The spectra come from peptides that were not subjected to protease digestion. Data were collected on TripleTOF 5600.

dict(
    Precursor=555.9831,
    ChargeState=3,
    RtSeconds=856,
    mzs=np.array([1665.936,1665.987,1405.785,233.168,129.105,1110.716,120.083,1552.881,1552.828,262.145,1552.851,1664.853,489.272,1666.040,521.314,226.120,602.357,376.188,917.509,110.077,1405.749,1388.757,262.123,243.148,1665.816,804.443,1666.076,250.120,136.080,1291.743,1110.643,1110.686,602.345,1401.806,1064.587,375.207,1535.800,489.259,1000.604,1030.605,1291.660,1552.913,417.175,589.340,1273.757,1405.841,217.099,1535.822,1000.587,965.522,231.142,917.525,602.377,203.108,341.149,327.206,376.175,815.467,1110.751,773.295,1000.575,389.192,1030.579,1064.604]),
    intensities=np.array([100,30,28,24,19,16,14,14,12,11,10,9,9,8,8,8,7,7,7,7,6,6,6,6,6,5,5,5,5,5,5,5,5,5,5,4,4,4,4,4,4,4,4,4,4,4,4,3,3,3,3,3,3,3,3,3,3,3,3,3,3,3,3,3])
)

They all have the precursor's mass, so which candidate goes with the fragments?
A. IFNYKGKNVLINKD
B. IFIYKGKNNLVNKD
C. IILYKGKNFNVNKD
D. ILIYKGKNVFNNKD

Choice A (IFNYKGKNVLINKD). Matched b and y ion counts: 13 for A, 4 for B, 3 for C and 3 for D.

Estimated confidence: very strong
Assignments: [(120.083, "immonium F"), (233.168, "a2"), (243.148, "b2-H2O"), (262.145, "y2"), (327.206, "int NVL"), (375.207, "b3"), (376.188, "y3"), (489.272, "y4"), (589.340, "b10^2"), (602.345, "y5"), (815.467, "y7"), (965.522, "b8"), (1000.575, "y9"), (1064.587, "b9"), (1110.643, "y10-H2O"), (1273.757, "b11-NH3"), (1291.743, "y11"), (1388.757, "y12-NH3"), (1405.785, "y12"), (1535.822, "y13-NH3"), (1552.851, "y13"), (1665.936, "p")]